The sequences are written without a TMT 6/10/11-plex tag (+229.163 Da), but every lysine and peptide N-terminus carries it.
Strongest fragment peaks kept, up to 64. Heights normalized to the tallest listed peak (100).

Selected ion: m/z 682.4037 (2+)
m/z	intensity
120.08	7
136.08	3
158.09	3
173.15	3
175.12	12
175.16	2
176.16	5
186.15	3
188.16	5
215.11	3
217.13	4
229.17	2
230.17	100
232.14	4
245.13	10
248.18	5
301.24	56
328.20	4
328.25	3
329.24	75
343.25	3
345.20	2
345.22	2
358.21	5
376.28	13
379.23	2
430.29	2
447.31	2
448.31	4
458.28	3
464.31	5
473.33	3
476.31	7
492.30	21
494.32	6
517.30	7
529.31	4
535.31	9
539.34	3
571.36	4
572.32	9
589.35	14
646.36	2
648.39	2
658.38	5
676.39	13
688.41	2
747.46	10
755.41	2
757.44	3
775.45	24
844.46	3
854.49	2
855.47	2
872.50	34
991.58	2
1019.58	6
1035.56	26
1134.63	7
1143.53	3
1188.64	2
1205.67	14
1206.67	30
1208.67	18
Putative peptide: VYPSVPFIGR, probability 99%
Modified residues: only the fixed ones | Chemical formula: C63[13C]4H103N14[15N]O15 | Explained intensity: 65% | Backbone bonds with an ion: 7 of 9 | Precursor neutral mass: 1362.793 Da | Order taken from the database: P3-S4, P6-F7
Peaks accounted for:
120.08	7	F immonium
136.08	3	Y immonium
158.09	3	y1-NH3
173.15	3	none
175.12	12	y1
175.16	2	none
176.16	5	none
186.15	3	none
188.16	5	none
215.11	3	y2-NH3
217.13	4	int(PF-CO)
229.17	2	none
230.17	100	cleaved tag
232.14	4	y2
245.13	10	int(PF)
248.18	5	none
301.24	56	a1
328.20	4	y3-NH3
328.25	3	none
329.24	75	b1
343.25	3	none
345.20	2	none
345.22	2	y3
358.21	5	int(PFI)
376.28	13	none
379.23	2	y7-H2O++
430.29	2	none
447.31	2	none
448.31	4	none
458.28	3	none
464.31	5	a2
473.33	3	none
476.31	7	none
492.30	21	b2
494.32	6	none
517.30	7	none
529.31	4	none
535.31	9	none
539.34	3	none
571.36	4	none
572.32	9	y5-NH3
589.35	14	none
646.36	2	none
648.39	2	a4
658.38	5	b4-H2O
676.39	13	b4
688.41	2	y6
747.46	10	a5
755.41	2	none
757.44	3	b5-H2O
775.45	24	b5
844.46	3	none
854.49	2	b6-H2O
855.47	2	y8-NH3
872.50	34	none
991.58	2	a7
1019.58	6	b7
1035.56	26	y9
1134.63	7	none
1143.53	3	none
1188.64	2	none
1205.67	14	none
1206.67	30	none
1208.67	18	none

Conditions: The sample material stems from Drosophila melanogaster. Protease: trypsin. Mass spectrometer: Orbitrap Fusion. Fragmentation method: HCD.